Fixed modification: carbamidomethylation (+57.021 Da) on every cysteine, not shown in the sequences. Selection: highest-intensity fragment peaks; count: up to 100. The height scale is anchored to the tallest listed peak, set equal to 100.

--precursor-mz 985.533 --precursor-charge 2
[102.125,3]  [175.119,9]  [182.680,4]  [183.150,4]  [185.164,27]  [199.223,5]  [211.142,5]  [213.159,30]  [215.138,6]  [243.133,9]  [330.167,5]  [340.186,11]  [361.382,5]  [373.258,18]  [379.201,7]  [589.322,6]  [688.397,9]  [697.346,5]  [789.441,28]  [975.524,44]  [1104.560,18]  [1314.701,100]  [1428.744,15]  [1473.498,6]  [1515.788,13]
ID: LVLESNPLEWTVTDVVR [very high, 99%]
Modified residues: none; Formula: C89H144N22O28; Backbone bonds with an ion: 10 of 16; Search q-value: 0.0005; Precursor neutral mass: 1969.051 Da
Marked peaks: 175.12 y1 | 183.15 int. PL-CO | 185.16 a2 | 211.14 int. PL | 213.16 b2 | 215.14 int. LE-CO | 243.13 int. LE | 330.17 int. LES | 340.19 int. PLE | 373.26 y3 | 688.40 y6 | 789.44 y7 | 975.52 y8 | 1104.56 y9 | 1314.70 y11 | 1428.74 y12 | 1515.79 y13

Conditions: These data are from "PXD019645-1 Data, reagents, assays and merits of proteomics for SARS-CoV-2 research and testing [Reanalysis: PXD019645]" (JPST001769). Proteolysis was carried out with trypsin. Acquisition instrument: Orbitrap Fusion Lumos.